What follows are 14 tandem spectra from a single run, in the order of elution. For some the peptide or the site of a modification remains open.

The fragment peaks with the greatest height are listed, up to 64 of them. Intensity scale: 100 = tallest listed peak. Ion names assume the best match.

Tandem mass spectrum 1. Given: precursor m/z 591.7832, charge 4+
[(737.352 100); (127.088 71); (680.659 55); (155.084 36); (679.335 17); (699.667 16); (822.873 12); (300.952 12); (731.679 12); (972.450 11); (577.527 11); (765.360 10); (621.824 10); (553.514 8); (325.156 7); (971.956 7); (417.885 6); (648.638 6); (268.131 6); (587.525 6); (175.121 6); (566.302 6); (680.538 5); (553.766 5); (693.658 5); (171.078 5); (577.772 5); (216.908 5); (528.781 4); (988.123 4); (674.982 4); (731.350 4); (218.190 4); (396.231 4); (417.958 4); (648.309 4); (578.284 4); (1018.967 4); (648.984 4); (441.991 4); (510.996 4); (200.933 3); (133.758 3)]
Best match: unassigned
Neutral mass: 2363.104 Da

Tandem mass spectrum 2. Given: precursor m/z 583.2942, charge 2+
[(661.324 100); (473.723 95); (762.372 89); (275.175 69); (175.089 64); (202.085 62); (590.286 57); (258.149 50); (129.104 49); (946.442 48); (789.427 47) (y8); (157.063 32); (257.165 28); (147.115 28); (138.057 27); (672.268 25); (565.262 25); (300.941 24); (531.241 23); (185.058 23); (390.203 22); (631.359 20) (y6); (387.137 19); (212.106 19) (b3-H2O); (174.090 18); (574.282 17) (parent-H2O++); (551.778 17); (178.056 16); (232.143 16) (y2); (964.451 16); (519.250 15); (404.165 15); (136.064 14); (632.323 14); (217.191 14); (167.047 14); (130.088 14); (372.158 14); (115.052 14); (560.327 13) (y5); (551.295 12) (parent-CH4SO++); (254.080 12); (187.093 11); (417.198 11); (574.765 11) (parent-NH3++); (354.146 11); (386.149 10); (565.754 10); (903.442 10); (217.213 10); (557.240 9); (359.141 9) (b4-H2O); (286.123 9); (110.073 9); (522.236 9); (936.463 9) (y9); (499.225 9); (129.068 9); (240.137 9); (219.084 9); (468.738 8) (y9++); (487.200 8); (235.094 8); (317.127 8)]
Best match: GTAM[Oxidation]GTAQSIGR
Probability: 80%
Lower-ranked matches: something unlisted (confidence 20%)
Neutral mass: 1164.574 Da

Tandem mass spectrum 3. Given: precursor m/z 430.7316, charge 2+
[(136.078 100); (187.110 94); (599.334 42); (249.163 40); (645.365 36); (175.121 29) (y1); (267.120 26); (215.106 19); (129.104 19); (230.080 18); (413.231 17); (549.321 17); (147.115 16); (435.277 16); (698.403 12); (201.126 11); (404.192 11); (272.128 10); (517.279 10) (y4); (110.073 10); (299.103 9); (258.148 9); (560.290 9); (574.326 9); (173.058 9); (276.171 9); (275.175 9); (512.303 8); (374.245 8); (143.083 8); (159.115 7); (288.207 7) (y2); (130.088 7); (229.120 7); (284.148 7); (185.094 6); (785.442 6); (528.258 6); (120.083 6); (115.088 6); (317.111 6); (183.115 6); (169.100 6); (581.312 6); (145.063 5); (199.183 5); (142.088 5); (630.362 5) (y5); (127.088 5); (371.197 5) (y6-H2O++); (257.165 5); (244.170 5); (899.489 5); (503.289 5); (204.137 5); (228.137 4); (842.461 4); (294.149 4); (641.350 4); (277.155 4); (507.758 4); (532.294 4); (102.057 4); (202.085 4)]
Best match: TELDNLR
Probability: 55%
Lower-ranked matches: DLEEARK (confidence 10%); something unlisted (confidence 35%)
Neutral mass: 859.449 Da

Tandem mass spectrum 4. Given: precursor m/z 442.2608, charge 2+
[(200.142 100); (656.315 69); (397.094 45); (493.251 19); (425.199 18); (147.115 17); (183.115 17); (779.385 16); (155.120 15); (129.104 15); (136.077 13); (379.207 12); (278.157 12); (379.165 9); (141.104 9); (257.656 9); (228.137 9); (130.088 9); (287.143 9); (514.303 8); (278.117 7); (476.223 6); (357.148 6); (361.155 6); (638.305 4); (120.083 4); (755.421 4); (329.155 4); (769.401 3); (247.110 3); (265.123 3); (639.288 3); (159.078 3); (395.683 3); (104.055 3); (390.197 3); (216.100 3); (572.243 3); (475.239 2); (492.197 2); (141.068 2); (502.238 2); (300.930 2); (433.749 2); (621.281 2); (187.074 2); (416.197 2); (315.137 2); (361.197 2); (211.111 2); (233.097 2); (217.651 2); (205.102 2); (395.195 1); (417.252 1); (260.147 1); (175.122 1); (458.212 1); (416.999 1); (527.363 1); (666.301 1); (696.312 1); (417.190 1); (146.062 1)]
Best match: unidentified
Neutral mass: 882.507 Da

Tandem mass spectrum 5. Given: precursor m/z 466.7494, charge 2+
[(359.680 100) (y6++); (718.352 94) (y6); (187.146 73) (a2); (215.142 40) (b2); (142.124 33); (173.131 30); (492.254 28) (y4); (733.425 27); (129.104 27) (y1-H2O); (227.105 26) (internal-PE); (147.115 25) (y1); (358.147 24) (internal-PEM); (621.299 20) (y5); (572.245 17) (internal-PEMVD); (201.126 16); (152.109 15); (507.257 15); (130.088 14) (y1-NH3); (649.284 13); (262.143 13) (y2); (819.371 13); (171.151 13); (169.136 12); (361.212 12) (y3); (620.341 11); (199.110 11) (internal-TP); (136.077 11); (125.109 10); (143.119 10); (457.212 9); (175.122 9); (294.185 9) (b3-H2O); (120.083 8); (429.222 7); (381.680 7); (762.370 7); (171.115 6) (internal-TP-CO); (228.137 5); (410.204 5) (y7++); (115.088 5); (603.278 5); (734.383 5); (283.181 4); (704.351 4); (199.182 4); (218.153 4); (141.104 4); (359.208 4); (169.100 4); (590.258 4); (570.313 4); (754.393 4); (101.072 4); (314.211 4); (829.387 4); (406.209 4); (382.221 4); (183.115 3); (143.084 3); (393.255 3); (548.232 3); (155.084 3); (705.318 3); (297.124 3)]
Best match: LTPEMVDK
Probability: 99%
Lower-ranked matches: none found
Share of listed intensity explained: 59%
Neutral mass: 931.484 Da

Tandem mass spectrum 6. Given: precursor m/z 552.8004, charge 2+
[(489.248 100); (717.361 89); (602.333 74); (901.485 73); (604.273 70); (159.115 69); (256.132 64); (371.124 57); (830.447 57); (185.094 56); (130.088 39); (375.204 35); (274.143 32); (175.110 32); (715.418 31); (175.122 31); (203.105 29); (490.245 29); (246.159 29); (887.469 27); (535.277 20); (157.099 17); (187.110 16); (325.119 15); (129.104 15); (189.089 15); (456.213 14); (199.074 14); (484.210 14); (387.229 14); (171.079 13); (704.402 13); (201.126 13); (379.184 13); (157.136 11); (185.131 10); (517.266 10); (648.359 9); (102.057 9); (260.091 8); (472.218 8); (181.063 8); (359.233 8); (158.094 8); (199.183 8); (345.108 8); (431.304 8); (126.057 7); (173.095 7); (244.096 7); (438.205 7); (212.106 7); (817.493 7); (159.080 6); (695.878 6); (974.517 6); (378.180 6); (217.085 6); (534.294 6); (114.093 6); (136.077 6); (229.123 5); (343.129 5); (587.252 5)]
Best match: unidentified
Neutral mass: 1103.586 Da

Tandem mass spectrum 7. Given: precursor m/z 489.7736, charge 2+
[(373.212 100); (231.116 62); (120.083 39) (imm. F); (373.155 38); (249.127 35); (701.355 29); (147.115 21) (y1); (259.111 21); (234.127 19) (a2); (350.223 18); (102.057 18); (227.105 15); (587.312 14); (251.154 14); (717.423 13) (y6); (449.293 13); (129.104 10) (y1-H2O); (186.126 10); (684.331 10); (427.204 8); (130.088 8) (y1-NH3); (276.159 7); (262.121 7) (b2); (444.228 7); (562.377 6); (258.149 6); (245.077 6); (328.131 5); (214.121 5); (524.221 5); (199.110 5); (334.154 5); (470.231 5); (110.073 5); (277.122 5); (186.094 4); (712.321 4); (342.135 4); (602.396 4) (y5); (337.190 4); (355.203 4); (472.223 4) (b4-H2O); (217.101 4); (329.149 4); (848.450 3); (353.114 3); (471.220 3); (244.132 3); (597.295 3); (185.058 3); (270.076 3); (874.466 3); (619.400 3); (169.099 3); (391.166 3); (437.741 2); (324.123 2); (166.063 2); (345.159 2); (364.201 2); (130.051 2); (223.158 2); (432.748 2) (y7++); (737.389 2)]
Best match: NFDIDKVK
Probability: 75%
Lower-ranked matches: something unlisted (confidence 25%)
Neutral mass: 977.533 Da

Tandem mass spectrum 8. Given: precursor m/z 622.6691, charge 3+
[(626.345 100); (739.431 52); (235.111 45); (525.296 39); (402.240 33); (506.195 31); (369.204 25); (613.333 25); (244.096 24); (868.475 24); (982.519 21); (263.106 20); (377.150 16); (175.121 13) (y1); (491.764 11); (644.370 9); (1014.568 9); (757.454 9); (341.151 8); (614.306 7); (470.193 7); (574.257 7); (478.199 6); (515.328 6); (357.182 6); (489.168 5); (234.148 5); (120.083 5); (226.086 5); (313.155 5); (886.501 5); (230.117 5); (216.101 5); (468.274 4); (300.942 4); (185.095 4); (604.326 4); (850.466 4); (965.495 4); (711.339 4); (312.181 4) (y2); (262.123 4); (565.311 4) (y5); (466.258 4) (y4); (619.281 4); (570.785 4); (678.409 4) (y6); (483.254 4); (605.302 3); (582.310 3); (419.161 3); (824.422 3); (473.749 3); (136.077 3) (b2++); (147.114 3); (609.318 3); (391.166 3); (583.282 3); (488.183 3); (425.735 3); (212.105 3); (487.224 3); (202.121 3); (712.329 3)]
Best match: NRIPTDDNYVLVGPHR
Probability: 40%
Lower-ranked matches: something unlisted (confidence 60%)
Neutral mass: 1864.985 Da

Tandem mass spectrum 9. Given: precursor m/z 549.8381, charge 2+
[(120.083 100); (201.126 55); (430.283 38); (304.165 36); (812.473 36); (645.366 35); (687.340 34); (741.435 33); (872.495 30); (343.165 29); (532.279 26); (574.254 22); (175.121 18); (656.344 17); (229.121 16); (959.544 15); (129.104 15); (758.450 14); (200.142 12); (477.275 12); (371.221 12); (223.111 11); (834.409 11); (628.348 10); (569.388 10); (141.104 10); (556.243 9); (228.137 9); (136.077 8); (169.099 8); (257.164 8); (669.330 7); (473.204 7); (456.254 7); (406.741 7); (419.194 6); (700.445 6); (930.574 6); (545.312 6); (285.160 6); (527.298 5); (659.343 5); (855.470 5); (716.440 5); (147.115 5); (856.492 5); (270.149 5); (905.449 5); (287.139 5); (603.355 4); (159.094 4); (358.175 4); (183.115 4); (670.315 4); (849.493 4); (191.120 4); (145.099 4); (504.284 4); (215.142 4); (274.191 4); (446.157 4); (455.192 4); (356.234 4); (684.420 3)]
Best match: unassigned
Neutral mass: 1097.662 Da

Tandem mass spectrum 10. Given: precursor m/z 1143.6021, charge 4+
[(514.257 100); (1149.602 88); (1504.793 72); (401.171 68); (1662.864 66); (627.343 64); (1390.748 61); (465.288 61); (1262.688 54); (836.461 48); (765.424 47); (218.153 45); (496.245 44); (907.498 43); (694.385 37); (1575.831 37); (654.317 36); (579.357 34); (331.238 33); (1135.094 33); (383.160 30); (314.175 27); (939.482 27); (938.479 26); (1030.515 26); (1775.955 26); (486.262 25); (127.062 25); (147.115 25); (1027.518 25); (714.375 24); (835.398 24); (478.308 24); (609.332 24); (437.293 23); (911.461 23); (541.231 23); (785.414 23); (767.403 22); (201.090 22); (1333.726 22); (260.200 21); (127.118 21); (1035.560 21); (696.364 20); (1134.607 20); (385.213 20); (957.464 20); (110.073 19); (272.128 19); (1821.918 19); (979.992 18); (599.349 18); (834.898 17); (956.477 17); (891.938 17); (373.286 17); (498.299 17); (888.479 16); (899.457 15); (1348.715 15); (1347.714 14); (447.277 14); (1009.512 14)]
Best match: not identified
Neutral mass: 4570.379 Da

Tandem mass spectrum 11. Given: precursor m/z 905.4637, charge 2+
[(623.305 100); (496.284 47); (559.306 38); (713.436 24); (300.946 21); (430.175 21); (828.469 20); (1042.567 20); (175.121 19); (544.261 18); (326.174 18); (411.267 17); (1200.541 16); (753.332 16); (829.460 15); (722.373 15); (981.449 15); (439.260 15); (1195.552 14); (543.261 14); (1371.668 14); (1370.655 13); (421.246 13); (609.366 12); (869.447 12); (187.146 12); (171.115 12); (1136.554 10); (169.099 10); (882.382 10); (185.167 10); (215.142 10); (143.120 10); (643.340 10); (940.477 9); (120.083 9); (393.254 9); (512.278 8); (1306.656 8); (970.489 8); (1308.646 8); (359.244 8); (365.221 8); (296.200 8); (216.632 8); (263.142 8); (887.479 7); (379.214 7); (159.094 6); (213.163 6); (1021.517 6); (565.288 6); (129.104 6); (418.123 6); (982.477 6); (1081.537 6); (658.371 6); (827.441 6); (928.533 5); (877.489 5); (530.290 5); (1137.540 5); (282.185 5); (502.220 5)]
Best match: unassigned
Neutral mass: 1808.913 Da

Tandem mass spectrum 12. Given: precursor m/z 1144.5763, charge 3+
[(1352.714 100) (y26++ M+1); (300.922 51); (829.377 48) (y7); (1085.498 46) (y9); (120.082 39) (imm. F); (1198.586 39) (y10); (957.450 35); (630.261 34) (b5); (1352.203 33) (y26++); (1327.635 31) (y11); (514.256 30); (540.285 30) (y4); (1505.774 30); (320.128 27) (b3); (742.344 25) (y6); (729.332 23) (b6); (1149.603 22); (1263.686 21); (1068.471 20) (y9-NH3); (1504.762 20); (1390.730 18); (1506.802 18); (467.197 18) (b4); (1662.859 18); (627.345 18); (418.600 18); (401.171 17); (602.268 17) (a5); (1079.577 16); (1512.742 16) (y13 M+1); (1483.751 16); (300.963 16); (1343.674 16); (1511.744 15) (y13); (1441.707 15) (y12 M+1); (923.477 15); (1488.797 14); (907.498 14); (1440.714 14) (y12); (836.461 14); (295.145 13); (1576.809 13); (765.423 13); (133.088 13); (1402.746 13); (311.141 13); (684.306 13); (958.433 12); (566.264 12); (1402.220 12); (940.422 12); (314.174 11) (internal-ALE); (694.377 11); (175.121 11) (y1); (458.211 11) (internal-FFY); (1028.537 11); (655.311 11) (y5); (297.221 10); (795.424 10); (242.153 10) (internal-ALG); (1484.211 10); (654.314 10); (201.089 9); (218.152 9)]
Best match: GDFFYVPAGTFHALGAGVLALEIQQSSDTTYR
Probability: 90%
Lower-ranked matches: none found
Share of listed intensity explained: 50%
Neutral mass: 3430.707 Da

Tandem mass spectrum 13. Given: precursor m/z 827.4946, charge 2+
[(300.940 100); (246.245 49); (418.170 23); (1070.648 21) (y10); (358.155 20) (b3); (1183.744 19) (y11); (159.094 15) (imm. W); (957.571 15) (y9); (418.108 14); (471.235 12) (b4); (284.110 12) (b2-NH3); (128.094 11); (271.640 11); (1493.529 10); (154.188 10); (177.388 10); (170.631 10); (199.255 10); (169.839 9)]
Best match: WNGLIIETLLISGPK
Probability: 90%
Lower-ranked matches: none found
Share of listed intensity explained: 30%
Neutral mass: 1652.975 Da

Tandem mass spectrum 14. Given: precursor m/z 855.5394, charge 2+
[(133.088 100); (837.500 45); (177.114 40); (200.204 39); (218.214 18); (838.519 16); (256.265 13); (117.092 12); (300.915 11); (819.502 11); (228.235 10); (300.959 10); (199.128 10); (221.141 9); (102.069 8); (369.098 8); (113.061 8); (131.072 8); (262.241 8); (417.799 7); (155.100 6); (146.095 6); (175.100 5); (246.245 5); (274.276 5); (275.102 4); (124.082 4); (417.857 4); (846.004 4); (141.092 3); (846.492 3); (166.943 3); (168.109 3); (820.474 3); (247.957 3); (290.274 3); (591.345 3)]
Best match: no reliable match
Neutral mass: 1709.064 Da

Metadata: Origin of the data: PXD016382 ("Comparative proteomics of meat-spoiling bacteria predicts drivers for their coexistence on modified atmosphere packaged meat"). Protein cleavage by trypsin. Mass spectrometer: Q Exactive HF-X. Fragmentation method: HCD.